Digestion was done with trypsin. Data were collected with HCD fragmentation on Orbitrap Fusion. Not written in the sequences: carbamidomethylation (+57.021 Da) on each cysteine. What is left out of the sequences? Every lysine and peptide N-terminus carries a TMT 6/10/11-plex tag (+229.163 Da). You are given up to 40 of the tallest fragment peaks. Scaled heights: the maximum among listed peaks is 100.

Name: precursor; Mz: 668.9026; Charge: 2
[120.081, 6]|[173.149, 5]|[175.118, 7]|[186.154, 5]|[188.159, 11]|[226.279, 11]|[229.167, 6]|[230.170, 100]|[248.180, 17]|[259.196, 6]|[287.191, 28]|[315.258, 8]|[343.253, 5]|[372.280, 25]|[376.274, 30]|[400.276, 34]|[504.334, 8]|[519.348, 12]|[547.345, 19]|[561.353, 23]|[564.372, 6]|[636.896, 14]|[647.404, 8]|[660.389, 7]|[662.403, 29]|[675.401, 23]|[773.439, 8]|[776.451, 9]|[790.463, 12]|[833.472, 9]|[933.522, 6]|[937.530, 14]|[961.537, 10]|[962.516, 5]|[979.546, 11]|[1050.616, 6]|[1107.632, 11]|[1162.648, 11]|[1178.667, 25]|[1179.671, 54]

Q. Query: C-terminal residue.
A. Lysine (K).

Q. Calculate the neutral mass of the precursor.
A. In daltons, 1335.791, from (m/z − 1.00728) × 2.

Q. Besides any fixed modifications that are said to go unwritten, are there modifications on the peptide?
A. No modification to report.

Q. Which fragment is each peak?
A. 376.274 y1 +K, 504.334 y2 +Q, 561.353 y3 +G, 662.403 y4 +T, 790.463 y5 +Q, 937.530 y6 +F, 1050.616 y7 +L, 287.191 b1 +G, 400.276 b2 +L, 547.345 b3 +F, 675.401 b4 +Q, 776.451 b5 +T, 833.472 b6 +G, 961.537 b7 +Q, 773.439 y5-NH3, 259.196 a1, 372.280 a2, 519.348 a3, 647.404 a4, 660.389 parent-NH3^2, 120.081 Imm-F, 230.170 intact tag

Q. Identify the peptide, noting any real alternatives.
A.
1. GLFQTGQK, probability 0.99